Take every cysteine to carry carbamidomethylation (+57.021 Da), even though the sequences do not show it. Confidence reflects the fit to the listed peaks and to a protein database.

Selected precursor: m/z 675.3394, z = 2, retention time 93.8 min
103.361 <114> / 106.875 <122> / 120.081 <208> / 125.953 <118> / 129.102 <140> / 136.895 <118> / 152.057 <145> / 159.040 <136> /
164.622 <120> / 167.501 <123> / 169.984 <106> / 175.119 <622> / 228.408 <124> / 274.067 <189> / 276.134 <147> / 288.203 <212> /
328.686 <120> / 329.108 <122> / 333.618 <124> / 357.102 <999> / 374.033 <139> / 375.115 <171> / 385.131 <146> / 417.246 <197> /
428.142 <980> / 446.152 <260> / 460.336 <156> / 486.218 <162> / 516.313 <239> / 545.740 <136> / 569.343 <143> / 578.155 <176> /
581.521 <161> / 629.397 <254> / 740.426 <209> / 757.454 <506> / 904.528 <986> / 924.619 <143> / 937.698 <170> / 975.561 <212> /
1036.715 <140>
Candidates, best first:
- (+43.01)-DDTAFQIVELR (0.99)
Calculated monoisotopic mass: 1348.6623 Da; Precursor error: +1.4 ppm; Matched intensity: 67%; Backbone bonds with an ion: 10 of 10; Protein: SUN domain-containing protein 1 (SUN1, O94901); Species: Homo sapiens; Order not fixed by the main ion series: none
Fragment assignments: y1 175.119 | y2 288.203 | y3 417.246 | y4 516.313 | y5 629.397 | y6 757.454 | y7 904.528 | y8 975.561 | b1 159.040 | b2 274.067 | b3 375.115 | b4 446.152 | y6-NH3 740.426 | b3-H2O 357.102 | b4-H2O 428.142 | internal-FQ 276.134 | imm(F) 120.081

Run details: Origin (species): Homo sapiens. Metastatic castration resistant prostate cancer tissues obtained at rapid autopsy were profiled by phosphoproteomics and integrated with mutational and transcriptomic data to infer activated kinases and signaling networks per patient. Patient pathway profiles were compared with prostate cancer cell lines such as 22Rv1. These are HCD spectra.